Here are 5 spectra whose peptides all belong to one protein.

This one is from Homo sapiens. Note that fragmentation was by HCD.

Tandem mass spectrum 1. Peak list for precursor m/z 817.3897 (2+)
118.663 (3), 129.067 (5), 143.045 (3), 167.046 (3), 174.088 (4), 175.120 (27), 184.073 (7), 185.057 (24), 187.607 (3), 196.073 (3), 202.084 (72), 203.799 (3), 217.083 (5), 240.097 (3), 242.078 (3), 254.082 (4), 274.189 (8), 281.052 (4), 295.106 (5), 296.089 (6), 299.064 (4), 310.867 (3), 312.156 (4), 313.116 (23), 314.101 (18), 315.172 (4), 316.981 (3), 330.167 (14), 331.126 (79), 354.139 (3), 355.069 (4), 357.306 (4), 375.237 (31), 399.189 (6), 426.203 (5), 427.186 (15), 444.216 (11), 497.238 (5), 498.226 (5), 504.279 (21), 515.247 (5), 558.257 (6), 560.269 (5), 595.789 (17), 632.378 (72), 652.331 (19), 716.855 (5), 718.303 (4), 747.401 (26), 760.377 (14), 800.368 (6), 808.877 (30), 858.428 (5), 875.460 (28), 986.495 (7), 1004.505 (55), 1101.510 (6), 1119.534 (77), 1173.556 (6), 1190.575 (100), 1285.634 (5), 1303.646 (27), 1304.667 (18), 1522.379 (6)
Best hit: NSELADEQDKETVR (almost certain, 99%)
Annotation: 174.088 a2 | 175.120 y1 | 184.073 b2-H2O | 185.057 b2-NH3 | 202.084 b2 | 217.083 int. SE | 274.189 y2 | 312.156 int. SEL-H2O | 313.116 b3-H2O | 314.101 b3-NH3 | 330.167 int. SEL | 331.126 b3 | 375.237 y3 | 426.203 b4-H2O | 427.186 b4-NH3 | 444.216 b4 | 497.238 b5-H2O | 498.226 b5-NH3 | 504.279 y4 | 515.247 b5 | 560.269 y9++ | 595.789 y10++ | 632.378 y5 | 652.331 y11++ | 716.855 y12++ | 747.401 y6 | 760.377 y13++ | 808.877 p-NH3++ | 858.428 y7-NH3 | 875.460 y7 | 986.495 y8-H2O | 1004.505 y8 | 1101.510 y9-H2O | 1119.534 y9 | 1173.556 y10-NH3 | 1190.575 y10 | 1285.634 y11-H2O | 1303.646 y11

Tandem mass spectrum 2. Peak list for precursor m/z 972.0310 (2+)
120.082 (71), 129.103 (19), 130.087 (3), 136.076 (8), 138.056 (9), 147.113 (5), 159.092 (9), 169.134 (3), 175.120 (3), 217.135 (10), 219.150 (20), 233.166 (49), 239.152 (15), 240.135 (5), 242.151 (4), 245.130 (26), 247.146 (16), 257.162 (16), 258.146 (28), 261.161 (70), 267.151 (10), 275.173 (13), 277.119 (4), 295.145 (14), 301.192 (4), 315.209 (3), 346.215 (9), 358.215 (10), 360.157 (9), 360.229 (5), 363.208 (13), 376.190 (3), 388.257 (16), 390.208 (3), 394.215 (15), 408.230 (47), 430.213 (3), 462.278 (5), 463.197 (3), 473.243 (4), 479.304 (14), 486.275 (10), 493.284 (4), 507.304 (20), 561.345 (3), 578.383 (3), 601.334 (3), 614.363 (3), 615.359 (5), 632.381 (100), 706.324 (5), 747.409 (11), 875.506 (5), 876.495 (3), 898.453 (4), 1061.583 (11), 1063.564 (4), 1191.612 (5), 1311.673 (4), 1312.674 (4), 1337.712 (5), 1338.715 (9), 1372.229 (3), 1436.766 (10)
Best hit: LFFVVFEWKDPFIQK (almost certain, 99%)
Annotation: 120.082 immonium F | 129.103 y1-H2O | 130.087 y1-NH3 | 147.113 y1 | 159.092 immonium W | 217.135 int. PF-CO | 219.150 int. FV-CO | 233.166 a2 | 242.151 int. IQ | 245.130 int. PF | 247.146 int. FV | 257.162 y2-H2O | 258.146 y2-NH3 | 261.161 b2 | 267.151 int. FF-CO | 275.173 y2 | 277.119 int. FE | 295.145 int. FF | 346.215 int. FVV | 358.215 int. PFI | 360.157 int. DPF | 376.190 int. VFE | 388.257 y3 | 394.215 int. FFV | 408.230 b3 | 430.213 int. WKD | 463.197 int. FEW | 473.243 int. DPFI | 479.304 a4 | 486.275 int. PFIQ | 493.284 int. FFVV | 507.304 b4 | 615.359 y5-NH3 | 632.381 y5 | 747.409 y6 | 875.506 y7 | 1061.583 y8 | 1436.766 y11

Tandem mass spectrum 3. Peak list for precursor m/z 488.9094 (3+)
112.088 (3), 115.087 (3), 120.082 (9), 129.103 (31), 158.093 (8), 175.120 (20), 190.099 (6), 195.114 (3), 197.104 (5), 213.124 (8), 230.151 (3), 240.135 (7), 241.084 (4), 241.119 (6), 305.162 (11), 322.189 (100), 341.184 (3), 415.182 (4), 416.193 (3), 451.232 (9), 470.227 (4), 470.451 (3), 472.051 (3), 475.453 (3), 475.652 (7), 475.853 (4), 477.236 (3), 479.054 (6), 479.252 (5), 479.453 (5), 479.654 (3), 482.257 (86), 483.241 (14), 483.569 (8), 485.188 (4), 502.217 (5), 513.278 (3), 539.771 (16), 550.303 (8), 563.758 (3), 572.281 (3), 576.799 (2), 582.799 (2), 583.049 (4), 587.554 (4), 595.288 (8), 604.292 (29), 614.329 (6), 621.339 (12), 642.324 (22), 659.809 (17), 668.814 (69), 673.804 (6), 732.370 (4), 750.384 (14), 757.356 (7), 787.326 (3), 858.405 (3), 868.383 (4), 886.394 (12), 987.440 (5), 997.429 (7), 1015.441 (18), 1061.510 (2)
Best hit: KEEDGREAVEFR (almost certain, 99%)
Annotation: 112.088 immonium R-NH3 | 120.082 immonium F | 158.093 y1-NH3 | 175.120 y1 | 230.151 a2 | 240.135 b2-H2O | 241.119 b2-NH3 | 305.162 y2-NH3 | 322.189 y2 | 451.232 y3 | 482.257 y8++ | 485.188 b4-NH3 | 502.217 b4 | 539.771 y9++ | 550.303 y4 | 563.758 b10-NH3++ | 595.288 y10-H2O++ | 604.292 y10++ | 621.339 y5 | 659.809 y11-H2O++ | 668.814 y11++ | 732.370 y6-H2O | 750.384 y6 | 1061.510 y9-NH3

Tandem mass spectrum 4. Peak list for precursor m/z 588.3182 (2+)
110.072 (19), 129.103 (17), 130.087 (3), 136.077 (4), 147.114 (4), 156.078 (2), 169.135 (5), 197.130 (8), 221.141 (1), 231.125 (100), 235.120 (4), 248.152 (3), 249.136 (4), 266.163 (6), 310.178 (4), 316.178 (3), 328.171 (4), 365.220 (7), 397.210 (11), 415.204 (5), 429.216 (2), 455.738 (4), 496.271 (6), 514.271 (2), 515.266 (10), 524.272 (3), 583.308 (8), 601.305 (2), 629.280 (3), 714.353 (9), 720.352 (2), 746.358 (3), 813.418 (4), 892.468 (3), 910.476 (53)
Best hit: KHPVMSVSYK (almost certain, 99%)
Annotation: 110.072 immonium H | 129.103 y1-H2O | 130.087 y1-NH3 | 136.077 immonium Y | 147.114 y1 | 169.135 int. PV-CO | 197.130 int. PV | 235.120 int. HP | 248.152 b2-H2O | 249.136 b2-NH3 | 266.163 b2 | 310.178 y2 | 328.171 int. PVM | 397.210 y3 | 415.204 int. PVMS | 455.738 y8++ | 514.271 int. PVMSV | 515.266 b9++ | 524.272 y9++ | 583.308 y5 | 601.305 int. PVMSVS | 714.353 y6 | 813.418 y7 | 892.468 y8-H2O | 910.476 y8

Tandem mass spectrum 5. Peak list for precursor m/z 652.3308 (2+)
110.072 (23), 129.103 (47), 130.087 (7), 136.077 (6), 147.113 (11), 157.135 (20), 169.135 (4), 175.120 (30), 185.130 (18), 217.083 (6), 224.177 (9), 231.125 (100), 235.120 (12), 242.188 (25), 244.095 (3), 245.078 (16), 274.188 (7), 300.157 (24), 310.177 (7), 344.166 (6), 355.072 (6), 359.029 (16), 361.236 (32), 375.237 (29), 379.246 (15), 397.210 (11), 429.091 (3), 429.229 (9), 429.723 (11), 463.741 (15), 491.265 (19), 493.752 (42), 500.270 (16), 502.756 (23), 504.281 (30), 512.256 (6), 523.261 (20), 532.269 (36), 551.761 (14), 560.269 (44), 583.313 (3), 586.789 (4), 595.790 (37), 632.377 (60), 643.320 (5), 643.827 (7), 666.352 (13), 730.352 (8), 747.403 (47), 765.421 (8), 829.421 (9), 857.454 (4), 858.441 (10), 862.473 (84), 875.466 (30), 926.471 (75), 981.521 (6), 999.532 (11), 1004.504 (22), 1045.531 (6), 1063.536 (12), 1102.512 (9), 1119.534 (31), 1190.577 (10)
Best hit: LADEQDKETVR (almost certain, 99%)
Annotation: 157.135 a2 | 175.120 y1 | 185.130 b2 | 217.083 int. DE-CO | 244.095 int. QD | 245.078 int. DE | 274.188 y2 | 300.157 b3 | 375.237 y3 | 429.229 y7-H2O++ | 429.723 y7-NH3++ | 493.752 y8-H2O++ | 502.756 y8++ | 504.281 y4 | 551.761 y9-NH3++ | 560.269 y9++ | 586.789 y10-H2O++ | 595.790 y10++ | 632.377 y5 | 643.320 p-H2O++ | 643.827 p-H2O++ isotope | 747.403 y6 | 857.454 y7-H2O | 858.441 y7-NH3 | 875.466 y7 | 1004.504 y8 | 1102.512 y9-NH3 | 1119.534 y9 | 1190.577 y10
Another precursor seems to contribute: LKHPVM[Oxidation]SVSYK (2+), giving 147.113 y1 | 242.188 b2 | 310.177 y2 | 379.246 b3 | 397.210 y3 | 583.313 y5 | 730.352 y6 | 829.421 y7 | 926.471 y8 | 1063.536 y9

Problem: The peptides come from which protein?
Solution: Proton-activated chloride channel (PACC1, Q9H813).

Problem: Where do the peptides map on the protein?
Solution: NSELADEQDKETVR (23-36), LADEQDKETVR (26-36), KHPVMSVSYK (97-106), KEEDGREAVEFR (248-259), LFFVVFEWKDPFIQK (280-294).

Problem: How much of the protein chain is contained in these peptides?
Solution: 51 out of 350 residues (15%).